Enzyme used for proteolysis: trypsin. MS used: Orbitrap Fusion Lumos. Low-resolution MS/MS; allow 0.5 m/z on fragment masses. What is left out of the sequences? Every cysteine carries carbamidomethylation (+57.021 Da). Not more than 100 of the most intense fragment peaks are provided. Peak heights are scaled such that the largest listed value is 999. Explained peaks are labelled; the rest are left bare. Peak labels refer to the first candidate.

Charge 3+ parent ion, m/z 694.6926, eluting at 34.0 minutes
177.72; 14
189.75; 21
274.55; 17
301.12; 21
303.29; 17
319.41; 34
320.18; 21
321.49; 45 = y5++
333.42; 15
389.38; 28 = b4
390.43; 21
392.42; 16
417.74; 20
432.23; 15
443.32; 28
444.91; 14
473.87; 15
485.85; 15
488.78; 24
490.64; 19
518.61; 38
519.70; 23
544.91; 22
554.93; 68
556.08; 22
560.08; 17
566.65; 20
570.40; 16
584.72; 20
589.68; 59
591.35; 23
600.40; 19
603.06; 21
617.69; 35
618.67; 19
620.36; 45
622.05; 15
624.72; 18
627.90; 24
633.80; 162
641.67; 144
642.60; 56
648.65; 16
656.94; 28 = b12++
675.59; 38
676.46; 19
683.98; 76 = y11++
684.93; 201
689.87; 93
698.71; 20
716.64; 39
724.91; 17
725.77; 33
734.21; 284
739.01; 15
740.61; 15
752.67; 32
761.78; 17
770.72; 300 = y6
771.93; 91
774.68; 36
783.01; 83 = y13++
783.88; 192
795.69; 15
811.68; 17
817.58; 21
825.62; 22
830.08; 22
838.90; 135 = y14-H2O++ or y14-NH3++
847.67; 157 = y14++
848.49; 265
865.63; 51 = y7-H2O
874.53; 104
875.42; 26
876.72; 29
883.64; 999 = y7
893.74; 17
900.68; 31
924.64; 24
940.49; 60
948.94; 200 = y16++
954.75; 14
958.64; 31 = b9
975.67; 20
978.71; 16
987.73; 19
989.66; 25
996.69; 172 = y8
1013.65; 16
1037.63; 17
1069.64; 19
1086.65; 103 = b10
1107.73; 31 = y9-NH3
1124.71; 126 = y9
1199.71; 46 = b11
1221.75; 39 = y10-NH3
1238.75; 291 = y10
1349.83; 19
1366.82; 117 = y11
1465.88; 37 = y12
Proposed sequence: DAMAEVVKNQLLESHLER
Reliability: 0.99
Alternative assignments: none
Modified residues: none | Calculated mass: 2081.0575 Da | Precursor mass error: -0.8 ppm | Cleavages seen: 11 of 17 | Precursor neutral mass: 2081.056 Da | Residues whose order the peaks leave open: D1-A2, M3-A4, S14-R18